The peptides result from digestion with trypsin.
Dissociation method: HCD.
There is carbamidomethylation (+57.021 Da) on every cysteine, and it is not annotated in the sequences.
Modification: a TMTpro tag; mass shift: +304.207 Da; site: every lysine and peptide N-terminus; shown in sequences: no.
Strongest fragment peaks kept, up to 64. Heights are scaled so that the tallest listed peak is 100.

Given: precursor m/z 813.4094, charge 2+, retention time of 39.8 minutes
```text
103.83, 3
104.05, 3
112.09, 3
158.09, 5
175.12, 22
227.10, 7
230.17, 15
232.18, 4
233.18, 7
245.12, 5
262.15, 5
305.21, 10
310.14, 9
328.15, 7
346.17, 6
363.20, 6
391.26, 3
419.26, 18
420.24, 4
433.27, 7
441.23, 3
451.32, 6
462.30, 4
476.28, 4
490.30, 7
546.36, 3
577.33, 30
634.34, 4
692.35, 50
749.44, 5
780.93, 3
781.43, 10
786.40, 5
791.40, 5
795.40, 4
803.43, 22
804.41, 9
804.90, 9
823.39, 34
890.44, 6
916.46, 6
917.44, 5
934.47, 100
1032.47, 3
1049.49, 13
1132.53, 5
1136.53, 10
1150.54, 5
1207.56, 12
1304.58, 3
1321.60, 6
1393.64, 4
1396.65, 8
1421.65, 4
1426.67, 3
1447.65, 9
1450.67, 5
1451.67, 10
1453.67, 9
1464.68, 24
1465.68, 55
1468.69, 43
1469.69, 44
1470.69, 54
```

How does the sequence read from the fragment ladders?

Precursor m/z = 813.4094, charge = 2+, neutral mass = 1624.804 Da.

y-ion ladder, read starting at the C-terminus, from H2O plus a proton (19.018):
y1 175.12: +156.10 = R
y2 262.15: +87.03 = S
y3 363.20: +101.05 = T
y4 476.28: +113.08 = L/I
y ion 803.43: +327.15 = residues not identified by this step
y ion 934.47: +131.04 = M
y ion 1136.53: +202.06 = a gap that could be A + M, or D + S
y ion 1207.56: +71.03 = A
Whole peptide (MH+) minus the last y ion: 418.25 = N with the terminal +304.21

b series read N-terminus first; origin at a proton (1.007):
b1 419.26: +418.25 = N with the terminal +304.21
b2 490.30: +71.04 = A
b3 577.33: +87.03 = S
b4 692.35: +115.02 = D
b5 823.39: +131.04 = M
b7 1049.49: +226.10 = a gap that could be E + P
b8 1150.54: +101.05 = T

Result: NASDM{226.10}TLTSR, incomplete where a mass is shown. Any L could be I.

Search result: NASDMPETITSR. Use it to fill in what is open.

226.10: PE, 226.095 by calculation
Total: 1624.805 Da calculated, 1624.804 Da from the precursor.

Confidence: 0.99
Identified fragments: 175.12 y1+ +R | 262.15 y2+ +S | 363.20 y3+ +T | 476.28 y4+ +I | 803.43 y7+ +PET | 934.47 y8+ +M | 1136.53 y10+ +SD | 1207.56 y11+ +A | 419.26 b1+ +N | 490.30 b2+ +A | 577.33 b3+ +S | 692.35 b4+ +D | 823.39 b5+ +M | 1049.49 b7+ +PE | 1150.54 b8+ +T | 158.09 y1-NH3+ | 245.12 y2-NH3+ | 346.17 y3-NH3+ | 786.40 y7-NH3+ | 916.46 y8-H2O+ | 917.44 y8-NH3+ | 1032.47 b7-NH3+ | 1132.53 b8-H2O+ | 391.26 a1+ | 462.30 a2+ | 795.40 a5+ | 804.41 precursor-H2O++ | 804.90 precursor-NH3++ | 227.10 internal PE | 310.14 internal PET-H2O | 328.15 internal PET | 441.23 internal PETI | 104.05 imm. M | 112.09 imm. R-NH3 | 305.21 whole tag